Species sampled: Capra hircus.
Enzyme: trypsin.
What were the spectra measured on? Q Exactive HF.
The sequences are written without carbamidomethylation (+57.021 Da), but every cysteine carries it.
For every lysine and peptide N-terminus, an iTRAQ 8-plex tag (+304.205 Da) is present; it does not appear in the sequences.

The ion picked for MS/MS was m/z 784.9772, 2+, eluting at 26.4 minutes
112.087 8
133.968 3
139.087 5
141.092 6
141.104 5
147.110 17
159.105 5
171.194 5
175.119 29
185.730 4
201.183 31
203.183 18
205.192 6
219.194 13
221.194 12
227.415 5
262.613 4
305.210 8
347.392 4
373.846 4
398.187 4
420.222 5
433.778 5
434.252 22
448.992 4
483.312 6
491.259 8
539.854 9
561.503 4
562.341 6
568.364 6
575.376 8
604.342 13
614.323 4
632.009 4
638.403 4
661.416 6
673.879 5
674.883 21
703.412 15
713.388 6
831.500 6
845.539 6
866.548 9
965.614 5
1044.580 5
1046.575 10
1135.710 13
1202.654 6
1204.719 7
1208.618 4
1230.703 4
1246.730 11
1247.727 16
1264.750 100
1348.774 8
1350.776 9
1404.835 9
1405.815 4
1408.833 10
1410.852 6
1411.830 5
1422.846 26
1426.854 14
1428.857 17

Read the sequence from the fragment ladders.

The precursor appears at m/z 784.9772 with charge 2+; its neutral mass is 1567.940 Da.

The y-ion series, read from the C-terminus, with a start of 19.018 (water plus a proton):
y1 175.119: +156.101 = R
y? 420.222: +245.103 = maybe M + N; order not shown
y? 491.259: +71.037 = A
y? 604.342: +113.083 = L/I
y? 703.412: +99.070 = V
y? 1135.710: +432.298 = K(+304.21)
Intact peptide (MH+) less the final y ion: 433.24 = E with the terminal +304.21

b series, reading in from the N-terminus, initial value a proton (1.007):
b1 434.252: +433.245 = E with the terminal +304.21
b2 866.548: +432.296 = K(+304.21)
b3 965.614: +99.066 = V

Combined: EKVLA<245.103>R. These steps give only the mass of each gap. Read L as L or I.

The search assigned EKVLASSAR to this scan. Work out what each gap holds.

245.103 = SSA (calculated 245.101)
Peptide mass: 1567.951 Da (calculated).

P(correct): 99%
Fragment matches: 175.119 -> y1, 420.222 -> y4, 491.259 -> y5, 604.342 -> y6, 703.412 -> y7, 1135.710 -> y8, 568.364 -> y8^2+, 434.252 -> b1, 866.548 -> b2, 965.614 -> b3, 539.854 -> b4^2+, 575.376 -> b5^2+, 112.087 -> immonium R-17, 305.210 -> cleaved tag